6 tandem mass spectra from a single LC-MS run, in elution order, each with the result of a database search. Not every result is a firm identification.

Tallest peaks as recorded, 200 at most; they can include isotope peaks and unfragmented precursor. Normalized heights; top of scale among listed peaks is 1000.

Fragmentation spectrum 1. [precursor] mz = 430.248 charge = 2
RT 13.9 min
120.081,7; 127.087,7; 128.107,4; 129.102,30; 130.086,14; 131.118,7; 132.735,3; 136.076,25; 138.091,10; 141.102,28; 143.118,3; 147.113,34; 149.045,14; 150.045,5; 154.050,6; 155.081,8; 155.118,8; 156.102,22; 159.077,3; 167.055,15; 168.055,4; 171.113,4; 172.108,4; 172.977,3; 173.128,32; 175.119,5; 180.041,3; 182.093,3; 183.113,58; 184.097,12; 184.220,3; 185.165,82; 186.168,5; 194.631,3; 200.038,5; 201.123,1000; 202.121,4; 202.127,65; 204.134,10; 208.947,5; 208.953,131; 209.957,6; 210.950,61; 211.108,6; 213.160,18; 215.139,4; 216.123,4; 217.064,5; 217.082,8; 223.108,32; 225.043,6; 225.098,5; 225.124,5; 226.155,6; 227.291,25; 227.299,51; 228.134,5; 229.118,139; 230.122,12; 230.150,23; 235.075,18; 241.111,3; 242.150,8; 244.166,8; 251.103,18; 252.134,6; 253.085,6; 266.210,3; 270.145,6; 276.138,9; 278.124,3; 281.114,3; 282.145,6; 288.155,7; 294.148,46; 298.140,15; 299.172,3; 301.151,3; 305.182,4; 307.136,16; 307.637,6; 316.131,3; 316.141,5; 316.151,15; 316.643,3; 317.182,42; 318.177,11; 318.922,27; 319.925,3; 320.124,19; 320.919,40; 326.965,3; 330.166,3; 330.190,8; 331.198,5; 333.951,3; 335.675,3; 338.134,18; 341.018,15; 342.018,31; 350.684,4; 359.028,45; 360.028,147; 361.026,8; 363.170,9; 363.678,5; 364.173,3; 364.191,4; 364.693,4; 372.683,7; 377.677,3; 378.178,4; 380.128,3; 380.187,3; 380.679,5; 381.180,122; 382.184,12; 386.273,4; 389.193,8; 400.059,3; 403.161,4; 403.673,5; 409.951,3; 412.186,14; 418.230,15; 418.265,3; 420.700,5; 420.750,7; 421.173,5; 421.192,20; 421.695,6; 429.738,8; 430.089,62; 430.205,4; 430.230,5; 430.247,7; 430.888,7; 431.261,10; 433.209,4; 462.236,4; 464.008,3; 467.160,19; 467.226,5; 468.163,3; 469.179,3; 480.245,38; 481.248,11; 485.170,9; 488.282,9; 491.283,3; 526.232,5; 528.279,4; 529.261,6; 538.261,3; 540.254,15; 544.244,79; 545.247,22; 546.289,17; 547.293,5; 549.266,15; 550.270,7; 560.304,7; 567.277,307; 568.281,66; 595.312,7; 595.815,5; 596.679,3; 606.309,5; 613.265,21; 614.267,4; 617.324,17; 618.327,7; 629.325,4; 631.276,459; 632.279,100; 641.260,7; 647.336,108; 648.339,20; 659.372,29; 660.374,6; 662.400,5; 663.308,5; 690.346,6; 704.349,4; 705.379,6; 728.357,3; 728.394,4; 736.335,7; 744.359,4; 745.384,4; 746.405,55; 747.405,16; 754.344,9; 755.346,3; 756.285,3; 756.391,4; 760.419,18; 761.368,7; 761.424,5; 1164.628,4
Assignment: LSIQSSPK
How sure: almost certain
Next best: -
Modifications: none
Chemical formula: C37H66N10O13
Monoisotopic mass: 858.4811 Da
Marked peaks:
y1 147.113
y2 244.166
y3 331.198
y4 418.230
y5 546.289
y6 659.372
y6^2 330.190
y7 746.405
b2 201.123
y1-H2O 129.102
y1-NH3 130.086
y2-H2O 226.155
y5-H2O 528.279
y5-NH3 529.261
y7-H2O 728.394
b2-H2O 183.113
a2 173.128
parent^2 430.247
b2 M+1 202.127
y5 M+1 547.293
y6 M+1 660.374
y7 M+1 747.405

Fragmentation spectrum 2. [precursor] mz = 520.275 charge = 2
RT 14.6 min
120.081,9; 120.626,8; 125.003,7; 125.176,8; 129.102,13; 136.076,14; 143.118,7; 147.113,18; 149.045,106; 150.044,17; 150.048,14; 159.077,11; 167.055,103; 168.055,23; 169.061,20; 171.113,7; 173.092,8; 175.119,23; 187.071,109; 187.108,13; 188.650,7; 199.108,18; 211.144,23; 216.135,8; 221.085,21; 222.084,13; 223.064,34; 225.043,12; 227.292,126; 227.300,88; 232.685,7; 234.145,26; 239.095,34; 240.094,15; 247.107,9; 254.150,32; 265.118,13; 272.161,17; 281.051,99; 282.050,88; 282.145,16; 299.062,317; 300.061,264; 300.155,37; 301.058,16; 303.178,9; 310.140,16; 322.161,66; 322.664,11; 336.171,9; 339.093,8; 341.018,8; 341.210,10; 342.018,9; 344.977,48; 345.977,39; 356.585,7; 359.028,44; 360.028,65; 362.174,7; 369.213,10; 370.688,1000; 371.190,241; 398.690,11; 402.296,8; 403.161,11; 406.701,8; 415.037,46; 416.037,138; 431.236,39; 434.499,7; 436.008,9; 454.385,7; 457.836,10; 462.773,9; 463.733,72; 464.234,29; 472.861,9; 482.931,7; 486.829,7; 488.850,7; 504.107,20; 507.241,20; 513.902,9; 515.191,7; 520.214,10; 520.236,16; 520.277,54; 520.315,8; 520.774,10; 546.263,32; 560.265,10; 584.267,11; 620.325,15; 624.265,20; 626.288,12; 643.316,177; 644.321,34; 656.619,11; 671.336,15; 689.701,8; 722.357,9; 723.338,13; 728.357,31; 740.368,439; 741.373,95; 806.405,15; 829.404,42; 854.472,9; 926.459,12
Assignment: LPTGPPQDSK
How sure: highly likely
Next best: -
Modifications: none
Chemical formula: C45H74N12O16
Monoisotopic mass: 1038.5346 Da
Marked peaks:
y1 147.113
y2 234.145
y6 671.336
y6^2 336.171
y7 728.357
y8 829.404
y9 926.459
y9^2 463.733
b2 211.144
b4 369.213
b8 806.405
y1-H2O 129.102
y2-H2O 216.135
parent^2 520.277
y9^2 M+1 464.234
parent^2 M+1 520.774

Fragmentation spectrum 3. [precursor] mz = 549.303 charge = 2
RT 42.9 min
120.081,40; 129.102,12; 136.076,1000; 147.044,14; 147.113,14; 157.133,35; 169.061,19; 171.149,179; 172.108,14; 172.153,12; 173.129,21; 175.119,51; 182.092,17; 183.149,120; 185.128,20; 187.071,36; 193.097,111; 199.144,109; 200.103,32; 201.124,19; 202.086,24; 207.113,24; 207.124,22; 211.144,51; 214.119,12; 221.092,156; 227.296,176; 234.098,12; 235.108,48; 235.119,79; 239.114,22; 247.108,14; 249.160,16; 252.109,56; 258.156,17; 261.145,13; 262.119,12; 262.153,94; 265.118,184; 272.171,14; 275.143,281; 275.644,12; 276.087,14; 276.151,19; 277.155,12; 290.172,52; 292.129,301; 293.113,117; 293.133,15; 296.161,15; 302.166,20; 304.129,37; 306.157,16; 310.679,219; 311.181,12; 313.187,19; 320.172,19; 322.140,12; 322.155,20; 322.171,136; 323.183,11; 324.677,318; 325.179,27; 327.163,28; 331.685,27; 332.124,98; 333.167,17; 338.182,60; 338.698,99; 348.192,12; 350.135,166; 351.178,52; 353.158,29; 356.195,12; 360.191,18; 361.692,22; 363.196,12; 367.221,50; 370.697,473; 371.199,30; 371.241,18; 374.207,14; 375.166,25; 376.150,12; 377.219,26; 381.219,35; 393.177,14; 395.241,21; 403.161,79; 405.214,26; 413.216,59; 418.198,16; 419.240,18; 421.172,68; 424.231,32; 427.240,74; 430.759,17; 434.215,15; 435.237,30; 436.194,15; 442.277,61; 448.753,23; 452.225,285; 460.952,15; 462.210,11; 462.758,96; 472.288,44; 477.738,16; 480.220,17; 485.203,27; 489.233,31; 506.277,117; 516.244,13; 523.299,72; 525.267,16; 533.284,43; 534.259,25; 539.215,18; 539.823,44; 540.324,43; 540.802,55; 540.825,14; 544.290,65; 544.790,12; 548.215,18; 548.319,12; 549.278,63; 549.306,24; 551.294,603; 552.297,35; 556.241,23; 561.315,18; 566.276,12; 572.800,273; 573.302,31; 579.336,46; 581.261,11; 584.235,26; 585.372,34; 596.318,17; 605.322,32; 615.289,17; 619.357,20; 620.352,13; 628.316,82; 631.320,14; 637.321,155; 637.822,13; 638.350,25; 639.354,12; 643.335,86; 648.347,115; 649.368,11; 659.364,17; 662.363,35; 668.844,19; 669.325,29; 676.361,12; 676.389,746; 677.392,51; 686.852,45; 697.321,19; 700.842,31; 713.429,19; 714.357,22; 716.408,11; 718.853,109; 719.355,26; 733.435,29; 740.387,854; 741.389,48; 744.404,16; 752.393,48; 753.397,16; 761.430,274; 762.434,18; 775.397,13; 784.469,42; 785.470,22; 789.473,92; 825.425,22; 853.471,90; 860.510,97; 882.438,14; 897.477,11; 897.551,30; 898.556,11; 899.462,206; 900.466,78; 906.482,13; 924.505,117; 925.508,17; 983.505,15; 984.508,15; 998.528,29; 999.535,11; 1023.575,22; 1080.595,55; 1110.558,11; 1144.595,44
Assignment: VVFNLNTYK
How sure: highly likely
Next best: -
Modifications: none
Chemical formula: C52H80N12O14
Monoisotopic mass: 1096.5917 Da
Marked peaks:
y1 147.113
y4 525.267
y5 638.350
y6 752.393
y7 899.462
y8 998.528
b2 199.144
y1-H2O 129.102
y7-NH3 882.438
a2 171.149
parent^2 549.306
immonium F 120.081
immonium Y 136.076
a2 M+1 172.153
y5 M+1 639.354
y6 M+1 753.397
y7 M+1 900.466
y8 M+1 999.535
Apparently also in the isolation window: QALAQISLPR/2 at m/z 548.83, with y1 175.119, b2 200.103, y2 272.171, b3 313.187, y4 472.288, y5 585.372, y6 713.429, y7 784.469, y8 897.551

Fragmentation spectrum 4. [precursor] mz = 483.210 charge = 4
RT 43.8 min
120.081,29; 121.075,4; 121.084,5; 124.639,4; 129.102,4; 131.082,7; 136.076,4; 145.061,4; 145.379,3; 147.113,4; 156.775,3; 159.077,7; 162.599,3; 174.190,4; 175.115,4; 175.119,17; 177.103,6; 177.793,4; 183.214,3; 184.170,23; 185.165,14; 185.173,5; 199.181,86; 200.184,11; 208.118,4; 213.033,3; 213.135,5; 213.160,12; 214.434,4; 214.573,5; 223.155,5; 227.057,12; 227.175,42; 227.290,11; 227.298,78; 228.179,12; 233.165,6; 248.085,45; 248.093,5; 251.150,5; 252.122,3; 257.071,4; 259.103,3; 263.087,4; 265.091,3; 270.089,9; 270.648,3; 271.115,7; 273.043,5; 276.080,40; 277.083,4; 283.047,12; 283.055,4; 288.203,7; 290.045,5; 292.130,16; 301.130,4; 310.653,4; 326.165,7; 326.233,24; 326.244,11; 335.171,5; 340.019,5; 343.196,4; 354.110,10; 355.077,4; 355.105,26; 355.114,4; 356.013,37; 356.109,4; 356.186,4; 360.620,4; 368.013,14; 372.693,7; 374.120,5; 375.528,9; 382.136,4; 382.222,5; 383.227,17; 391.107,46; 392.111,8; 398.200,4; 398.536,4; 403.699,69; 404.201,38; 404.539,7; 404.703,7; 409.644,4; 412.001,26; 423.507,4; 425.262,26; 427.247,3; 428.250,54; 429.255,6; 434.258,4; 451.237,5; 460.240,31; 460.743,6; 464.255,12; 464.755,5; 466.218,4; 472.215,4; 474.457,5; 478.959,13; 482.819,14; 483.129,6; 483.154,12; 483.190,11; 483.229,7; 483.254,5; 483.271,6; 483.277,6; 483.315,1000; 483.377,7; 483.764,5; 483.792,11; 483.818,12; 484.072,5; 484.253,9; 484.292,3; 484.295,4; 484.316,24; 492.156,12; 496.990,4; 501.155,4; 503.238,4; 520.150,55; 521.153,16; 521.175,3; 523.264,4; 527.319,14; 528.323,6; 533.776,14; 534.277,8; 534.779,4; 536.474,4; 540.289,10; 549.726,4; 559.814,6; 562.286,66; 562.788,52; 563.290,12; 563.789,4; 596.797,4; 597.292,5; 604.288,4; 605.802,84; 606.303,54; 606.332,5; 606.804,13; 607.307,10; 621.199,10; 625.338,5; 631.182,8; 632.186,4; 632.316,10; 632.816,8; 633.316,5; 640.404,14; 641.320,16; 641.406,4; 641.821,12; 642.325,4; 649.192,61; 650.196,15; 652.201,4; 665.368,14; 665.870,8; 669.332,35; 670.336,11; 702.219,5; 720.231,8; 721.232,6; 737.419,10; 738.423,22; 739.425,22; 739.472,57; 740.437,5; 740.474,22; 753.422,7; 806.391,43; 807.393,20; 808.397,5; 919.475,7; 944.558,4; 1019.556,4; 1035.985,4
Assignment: DSC[Carbamidomethyl]QGDSGGPLVC[Carbamidomethyl]GDHLR
How sure: highly likely
Next best: -
Modifications: carbamidomethylation on C3 and carbamidomethylation on C13
Chemical formula: C75H120N26O30S2
Monoisotopic mass: 1928.8105 Da
Marked peaks:
y1 175.119
y2 288.203
y3 425.262
y3^2 213.135
y4 540.289
y4^2 270.648
y9^2 533.776
y9^3 356.186
y10^2 562.286
y4-NH3 523.264
y9^2 M+1 534.277
y9^2 M+2 534.779
y10^2 M+1 562.788
y10^2 M+2 563.290
y10^2 M+3 563.789

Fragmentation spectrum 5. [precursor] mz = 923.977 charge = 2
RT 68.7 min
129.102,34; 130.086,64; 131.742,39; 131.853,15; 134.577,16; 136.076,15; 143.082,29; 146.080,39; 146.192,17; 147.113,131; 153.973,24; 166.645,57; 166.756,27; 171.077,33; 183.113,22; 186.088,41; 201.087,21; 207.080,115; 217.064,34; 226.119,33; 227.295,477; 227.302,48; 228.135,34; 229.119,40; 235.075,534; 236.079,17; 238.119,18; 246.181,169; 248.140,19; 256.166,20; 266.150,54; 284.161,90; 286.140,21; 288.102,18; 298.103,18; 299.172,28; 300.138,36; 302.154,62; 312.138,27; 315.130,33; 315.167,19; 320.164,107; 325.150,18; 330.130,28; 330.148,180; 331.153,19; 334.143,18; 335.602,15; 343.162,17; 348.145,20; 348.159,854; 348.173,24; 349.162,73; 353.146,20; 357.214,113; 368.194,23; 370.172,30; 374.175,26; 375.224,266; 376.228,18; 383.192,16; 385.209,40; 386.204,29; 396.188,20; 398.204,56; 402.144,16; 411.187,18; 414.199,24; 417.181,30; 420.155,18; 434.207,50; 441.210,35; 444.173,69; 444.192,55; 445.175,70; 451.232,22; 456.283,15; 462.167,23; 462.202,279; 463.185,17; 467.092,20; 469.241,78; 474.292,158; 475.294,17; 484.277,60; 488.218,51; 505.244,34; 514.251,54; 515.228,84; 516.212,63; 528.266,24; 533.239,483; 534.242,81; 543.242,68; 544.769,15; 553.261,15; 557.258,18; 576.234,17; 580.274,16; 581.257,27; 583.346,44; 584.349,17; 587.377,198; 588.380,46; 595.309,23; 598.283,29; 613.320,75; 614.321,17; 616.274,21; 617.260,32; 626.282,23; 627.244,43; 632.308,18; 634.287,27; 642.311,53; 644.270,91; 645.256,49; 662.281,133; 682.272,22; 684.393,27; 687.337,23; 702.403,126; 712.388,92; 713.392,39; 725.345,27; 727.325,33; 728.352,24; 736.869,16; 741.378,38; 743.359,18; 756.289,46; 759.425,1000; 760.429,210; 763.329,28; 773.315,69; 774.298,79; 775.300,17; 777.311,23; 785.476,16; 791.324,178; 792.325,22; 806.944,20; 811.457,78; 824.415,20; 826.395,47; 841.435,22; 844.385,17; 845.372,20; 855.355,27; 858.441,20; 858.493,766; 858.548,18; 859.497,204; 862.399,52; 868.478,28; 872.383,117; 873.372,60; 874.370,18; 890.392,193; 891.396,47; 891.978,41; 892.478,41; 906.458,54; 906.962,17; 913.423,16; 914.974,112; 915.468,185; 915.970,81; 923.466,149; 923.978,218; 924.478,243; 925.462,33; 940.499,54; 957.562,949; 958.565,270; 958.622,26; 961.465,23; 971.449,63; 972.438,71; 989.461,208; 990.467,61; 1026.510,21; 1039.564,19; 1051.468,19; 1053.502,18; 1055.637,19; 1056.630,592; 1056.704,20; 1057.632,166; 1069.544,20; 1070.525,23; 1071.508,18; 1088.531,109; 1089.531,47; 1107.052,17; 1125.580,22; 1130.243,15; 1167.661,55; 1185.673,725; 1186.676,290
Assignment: M[Oxidation]SINAEEVVVGDLVEVK
How sure: almost certain
Next best: -
Modifications: oxidation on M1
Chemical formula: C79H135N19O29S
Monoisotopic mass: 1845.9394 Da
Marked peaks:
y1 147.113
y2 246.181
y3 375.224
y4 474.292
y5 587.377
y6 702.403
y7 759.425
y8 858.493
y9 957.562
y10 1056.630
y11 1185.673
y15^2 806.944
b2 235.075
b3 348.159
b4 462.202
b5 533.239
b6 662.281
b7 791.324
b8 890.392
b9 989.461
b10 1088.531
y1-H2O 129.102
y1-NH3 130.086
y3-H2O 357.214
y4-H2O 456.283
y6-H2O 684.393
y11-H2O 1167.661
b2-CH4SO 171.077
b2-H2O 217.064
b3-CH4SO 284.161
b3-H2O 330.148
b4-CH4SO 398.204
b4-H2O 444.192
b4-NH3 445.175
b5-CH4SO 469.241
b5-H2O 515.228
b5-NH3 516.212
b6-CH4SO 598.283
b6-H2O 644.270
b6-NH3 645.256
b7-CH4SO 727.325
b7-H2O 773.315
b7-NH3 774.298
b8-CH4SO 826.395
b8-H2O 872.383
b8-NH3 873.372
b9-CH4SO 925.462
b9-H2O 971.449
b9-NH3 972.438
b10-H2O 1070.525
b10-NH3 1071.508
a2 207.080
a3 320.164
a4 434.207
a5 505.244
a6 634.287
a7 763.329
a8 862.399
a9 961.465
parent-CH4SO^2 891.978
parent-H2O^2 914.974
parent-NH3^2 915.468
parent^2 923.978
internal NA 186.088
internal AE 201.087
internal IN 228.135
internal EV 229.119
internal VVG 256.166
internal GDL 286.140
internal INA 299.172
internal NAE 315.130
internal SIN 315.167
internal AEE 330.130
internal VGDL 385.209
internal SINA 386.204
internal NAEE 444.173
b2 M+1 236.079
b3-H2O M+1 331.153
b3 M+1 349.162
y3 M+1 376.228
y4 M+1 475.294
b5 M+1 534.242
y5 M+1 588.380
y7 M+1 760.429
b7-NH3 M+1 775.300
b7 M+1 792.325
y8 M+1 859.497
b8-NH3 M+1 874.370
b8 M+1 891.396
parent-CH4SO^2 M+1 892.478
parent-NH3^2 M+1 915.970
parent^2 M+1 924.478
y9 M+1 958.565
b9 M+1 990.467
y10 M+1 1057.632
b10 M+1 1089.531
y11 M+1 1186.676

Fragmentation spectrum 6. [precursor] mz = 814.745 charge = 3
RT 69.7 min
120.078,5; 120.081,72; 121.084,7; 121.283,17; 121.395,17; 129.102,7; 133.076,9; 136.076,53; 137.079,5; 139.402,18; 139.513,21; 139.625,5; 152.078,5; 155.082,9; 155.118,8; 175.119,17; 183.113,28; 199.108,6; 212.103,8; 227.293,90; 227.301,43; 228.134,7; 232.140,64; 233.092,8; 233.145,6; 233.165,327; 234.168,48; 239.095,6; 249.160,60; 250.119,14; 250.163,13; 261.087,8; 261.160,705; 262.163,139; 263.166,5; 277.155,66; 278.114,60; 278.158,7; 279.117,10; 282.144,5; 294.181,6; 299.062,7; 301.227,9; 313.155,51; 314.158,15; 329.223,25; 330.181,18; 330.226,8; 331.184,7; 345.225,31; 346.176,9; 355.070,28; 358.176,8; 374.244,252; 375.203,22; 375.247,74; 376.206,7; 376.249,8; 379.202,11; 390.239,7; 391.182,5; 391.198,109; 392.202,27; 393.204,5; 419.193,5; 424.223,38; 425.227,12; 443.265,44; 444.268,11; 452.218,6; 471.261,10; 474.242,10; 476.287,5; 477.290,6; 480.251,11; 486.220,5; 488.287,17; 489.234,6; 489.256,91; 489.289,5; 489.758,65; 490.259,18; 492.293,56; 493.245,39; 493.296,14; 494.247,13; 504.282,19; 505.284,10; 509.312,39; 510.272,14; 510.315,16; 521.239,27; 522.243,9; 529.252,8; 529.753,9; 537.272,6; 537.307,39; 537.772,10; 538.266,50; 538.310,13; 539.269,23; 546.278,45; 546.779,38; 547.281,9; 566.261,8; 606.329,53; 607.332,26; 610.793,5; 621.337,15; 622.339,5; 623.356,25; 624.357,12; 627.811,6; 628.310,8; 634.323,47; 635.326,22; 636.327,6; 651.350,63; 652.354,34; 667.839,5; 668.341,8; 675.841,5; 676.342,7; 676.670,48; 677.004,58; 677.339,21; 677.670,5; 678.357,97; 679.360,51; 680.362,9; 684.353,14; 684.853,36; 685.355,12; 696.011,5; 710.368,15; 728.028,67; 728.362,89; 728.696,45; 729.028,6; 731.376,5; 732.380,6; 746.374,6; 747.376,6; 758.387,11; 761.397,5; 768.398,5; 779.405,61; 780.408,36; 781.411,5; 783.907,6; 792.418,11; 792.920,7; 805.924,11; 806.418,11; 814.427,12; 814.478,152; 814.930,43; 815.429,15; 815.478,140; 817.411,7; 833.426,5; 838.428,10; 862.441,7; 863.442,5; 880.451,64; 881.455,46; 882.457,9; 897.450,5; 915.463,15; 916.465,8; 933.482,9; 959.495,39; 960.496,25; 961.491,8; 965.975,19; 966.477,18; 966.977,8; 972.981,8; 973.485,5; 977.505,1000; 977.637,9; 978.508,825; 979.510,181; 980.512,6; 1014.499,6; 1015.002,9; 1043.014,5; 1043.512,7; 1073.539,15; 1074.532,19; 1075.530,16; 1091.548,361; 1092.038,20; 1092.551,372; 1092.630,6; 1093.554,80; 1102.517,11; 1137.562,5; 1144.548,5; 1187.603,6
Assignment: LFPGPPEAEFGYSVLQHVGGGQR
How sure: about even
Next best: -
Marked peaks:
y1 175.119
y5 474.242
y7 710.368
y8 838.428
y15^2 817.411
y18^2 965.975
y19^2 1014.499
y20^2 1043.014
y21^2 1091.548
y21^3 728.028
b2 261.160
a2 233.165
immonium F 120.081
immonium Y 136.076
immonium F M+1 121.084
immonium Y M+1 137.079
a2 M+1 234.168
b2 M+1 262.163
b2 M+2 263.166
y21^3 M+1 728.362
y21^3 M+2 728.696
y21^3 M+3 729.028
y18^2 M+1 966.477
y18^2 M+2 966.977
y19^2 M+1 1015.002
y20^2 M+1 1043.512
Apparently also in the isolation window: LFIYNPTTGEFLGR/2 at m/z 814.43, with y2 232.140, y3 345.225, b3 374.244, y4 492.293, b4 537.307, y5 621.337, b5 651.350, y6 678.357, y7 779.405, y8 880.451, y9 977.505

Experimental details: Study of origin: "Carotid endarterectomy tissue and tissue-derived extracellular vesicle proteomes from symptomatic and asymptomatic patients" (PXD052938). The sample analysed here came from Homo sapiens. Tissue was pulverised and extracted in RIPA buffer. EVs were isolated by collagenase digestion, size exclusion chromatography and density gradient ultracentrifugation. Digestion used the PreOmics iST kit (Lys-C/trypsin). Label-free LC-MS/MS was run on an Orbitrap Exploris 480. The protease used was trypsin. How were the spectra acquired? On Orbitrap Exploris 480, using HCD.